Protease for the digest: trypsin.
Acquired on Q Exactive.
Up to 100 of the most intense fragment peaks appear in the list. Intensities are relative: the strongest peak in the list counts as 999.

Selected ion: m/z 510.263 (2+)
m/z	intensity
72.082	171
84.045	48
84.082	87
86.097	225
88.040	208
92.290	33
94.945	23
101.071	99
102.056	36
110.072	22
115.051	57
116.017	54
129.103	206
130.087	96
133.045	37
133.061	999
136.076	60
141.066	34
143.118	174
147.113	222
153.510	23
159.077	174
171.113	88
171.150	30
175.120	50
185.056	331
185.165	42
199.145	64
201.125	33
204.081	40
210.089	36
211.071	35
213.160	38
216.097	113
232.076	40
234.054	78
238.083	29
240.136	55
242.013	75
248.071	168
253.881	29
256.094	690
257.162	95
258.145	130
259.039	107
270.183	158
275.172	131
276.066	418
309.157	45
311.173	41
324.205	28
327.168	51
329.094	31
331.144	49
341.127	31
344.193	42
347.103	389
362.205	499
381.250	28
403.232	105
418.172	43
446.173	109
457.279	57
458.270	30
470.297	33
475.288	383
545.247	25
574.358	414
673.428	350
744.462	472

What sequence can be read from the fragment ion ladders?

The precursor, m/z 510.263 with charge state 2+, has neutral mass 1018.511 Da.

y ions, from the C-terminus, starting at water plus a proton (19.018):
y1 147.113: +128.095 = K
y2 275.172: +128.059 = Q
y3 362.205: +87.033 = S
y4 475.288: +113.083 = L/I
y5 574.358: +99.070 = V
y6 673.428: +99.070 = V
y7 744.462: +71.034 = A
Last y ion to whole peptide (MH+): 275.06 = a gap that could be C(+57.02) + D

b series, reading in from the N-terminus, initial value a proton (1.007):
b2 276.066: +275.059 = a gap that could be C(+57.02) + D
b3 347.103: +71.037 = A
b4 446.173: +99.070 = V

Together the steps give <275.059>AVVLSQK, with each open stretch written as its mass. Mass does not tell L from I, so L stands for either.

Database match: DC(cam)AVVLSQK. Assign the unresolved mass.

275.059 = DC(cam) (calculated 275.058)
Its calculated mass is 1018.512 Da, and the precursor gives 1018.511.

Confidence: 0.99
What each peak is:
72.08  Imm-V
84.05  Imm-Q-NH3
84.08  Imm-K-NH3
86.10  Imm-L/I
88.04  a1
101.07  Imm-Q
129.10  y1-H2O
130.09  y1-NH3
133.05  Imm-C(cam)
143.12  int AV-CO
147.11  y1
171.11  int AV
171.15  int VV-CO
185.17  int VL-CO
199.15  int VV
201.13  int LS
204.08  int C(cam)A-CO
213.16  int VL
216.10  int SQ
232.08  int C(cam)A
248.07  a2
257.16  y2-H2O
258.15  y2-NH3
270.18  int AVV
275.17  y2
276.07  b2
329.09  b3-H2O
331.14  int C(cam)AV
344.19  y3-H2O
347.10  b3
362.21  y3
446.17  b4
457.28  y4-H2O
475.29  y4
574.36  y5
673.43  y6
744.46  y7